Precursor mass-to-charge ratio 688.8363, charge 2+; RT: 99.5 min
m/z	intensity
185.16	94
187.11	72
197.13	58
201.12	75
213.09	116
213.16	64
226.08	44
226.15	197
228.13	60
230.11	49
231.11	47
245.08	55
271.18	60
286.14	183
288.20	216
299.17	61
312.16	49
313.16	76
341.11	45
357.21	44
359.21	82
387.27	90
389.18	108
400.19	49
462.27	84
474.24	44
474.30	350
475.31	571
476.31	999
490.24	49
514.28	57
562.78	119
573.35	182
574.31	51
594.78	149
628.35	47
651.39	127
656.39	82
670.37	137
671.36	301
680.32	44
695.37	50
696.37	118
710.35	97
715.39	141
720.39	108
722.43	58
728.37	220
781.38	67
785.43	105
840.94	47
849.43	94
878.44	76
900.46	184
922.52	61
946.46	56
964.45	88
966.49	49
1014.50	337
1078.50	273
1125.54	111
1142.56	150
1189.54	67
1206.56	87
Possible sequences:
1) AVQNDEM(ox)WVLR (confident, 99%)
PTMs: oxidation on M7
Monoisotopic mass: 1375.6554 Da
Error: +1.9 ppm
Share of listed intensity explained: 30%
From protein: Vitamin B12-dependent ribonucleotide reductase (CT0578, Q8KEV4)
Location: 363-373
Protein's organism: Chlorobaculum tepidum
Measured neutral mass: 1375.658 Da
Residues whose order the peaks leave open: A1-V2, L10-R11
Explained peaks:
185.16	94	none
187.11	72	none
197.13	58	none
201.12	75	none
213.09	116	none
213.16	64	none
226.08	44	none
226.15	197	none
228.13	60	none
230.11	49	none
231.11	47	none
245.08	55	none
271.18	60	a3
286.14	183	none
288.20	216	y2
299.17	61	b3
312.16	49	none
313.16	76	none
341.11	45	none
357.21	44	none
359.21	82	none
387.27	90	y3
389.18	108	none
400.19	49	none
462.27	84	none
474.24	44	none
474.30	350	none
475.31	571	none
476.31	999	none
490.24	49	none
514.28	57	none
562.78	119	none
573.35	182	y4
574.31	51	none
594.78	149	y9-H2O 2+
628.35	47	none
651.39	127	none
656.39	82	y5-CH4SO
670.37	137	none
671.36	301	none
680.32	44	precursor-NH3 2+
695.37	50	none
696.37	118	none
710.35	97	none
715.39	141	none
720.39	108	y5
722.43	58	none
728.37	220	none
781.38	67	none
785.43	105	y6-CH4SO
840.94	47	none
849.43	94	y6
878.44	76	none
900.46	184	y7-CH4SO
922.52	61	none
946.46	56	none
964.45	88	y7
966.49	49	none
1014.50	337	y8-CH4SO
1078.50	273	y8
1125.54	111	none
1142.56	150	y9-CH4SO
1189.54	67	y9-NH3
1206.56	87	y9

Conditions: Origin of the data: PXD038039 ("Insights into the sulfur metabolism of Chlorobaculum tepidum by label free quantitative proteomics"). The biological material was derived from Chlorobaculum tepidum TLS. Recorded for this sample: material: whole cell lysate; time: 40 hours post incubation. enzyme=trypsin. Fragmentation was carried out by HCD.